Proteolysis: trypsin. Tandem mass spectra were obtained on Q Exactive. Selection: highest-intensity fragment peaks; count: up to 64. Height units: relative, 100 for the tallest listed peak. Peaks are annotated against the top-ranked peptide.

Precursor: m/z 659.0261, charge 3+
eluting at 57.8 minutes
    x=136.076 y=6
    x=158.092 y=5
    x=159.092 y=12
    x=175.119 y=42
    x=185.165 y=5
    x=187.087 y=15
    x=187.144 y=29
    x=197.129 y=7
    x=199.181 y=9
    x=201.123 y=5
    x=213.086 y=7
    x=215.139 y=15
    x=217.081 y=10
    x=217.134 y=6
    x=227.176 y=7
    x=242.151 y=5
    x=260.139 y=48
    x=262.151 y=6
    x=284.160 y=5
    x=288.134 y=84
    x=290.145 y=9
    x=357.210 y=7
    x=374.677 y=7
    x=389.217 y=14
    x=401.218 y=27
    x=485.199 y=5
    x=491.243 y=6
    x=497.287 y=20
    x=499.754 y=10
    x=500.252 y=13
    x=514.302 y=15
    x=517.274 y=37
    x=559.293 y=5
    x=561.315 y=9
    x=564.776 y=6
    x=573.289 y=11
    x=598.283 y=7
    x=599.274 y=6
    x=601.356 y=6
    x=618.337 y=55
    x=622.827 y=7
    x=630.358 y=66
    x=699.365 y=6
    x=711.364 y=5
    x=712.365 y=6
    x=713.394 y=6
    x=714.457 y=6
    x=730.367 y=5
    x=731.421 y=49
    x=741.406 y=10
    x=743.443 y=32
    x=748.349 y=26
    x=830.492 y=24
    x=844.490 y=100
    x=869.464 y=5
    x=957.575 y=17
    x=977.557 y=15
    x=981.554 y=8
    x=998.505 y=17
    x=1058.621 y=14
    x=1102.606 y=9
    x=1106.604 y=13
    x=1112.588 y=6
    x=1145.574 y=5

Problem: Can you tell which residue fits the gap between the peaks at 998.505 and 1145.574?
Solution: The spacing of 147.069 matches phenylalanine (F), whose residue mass is 147.068.

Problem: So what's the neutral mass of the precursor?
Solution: 1974.056 Da; that is (m/z − 1.00728) times 3.

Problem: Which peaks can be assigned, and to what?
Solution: y(1)-NH3 (158.092), Imm-W (159.092), y(1) (175.119), y(2) (262.151), y(6)-H2O 2+ (357.210), b(8)-NH3 2+ (491.243), b(4) (497.287), b(8) 2+ (499.754), y(4) (561.315), b(9)-NH3 2+ (564.776), b(9) 2+ (573.289), y(5) (618.337), b(10) 2+ (622.827), b(12)-NH3 2+ (699.365), y(6) (731.421), b(6) (741.406), y(7) (830.492), b(7) (869.464), y(8) (977.557), b(8) (998.505), y(9) (1106.604), b(9) (1145.574)

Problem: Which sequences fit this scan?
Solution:
- KRPDPFQEFVLGWLSR - 99%

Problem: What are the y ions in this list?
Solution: y1, y2, y4, y5, y6, y7, y8 and y9.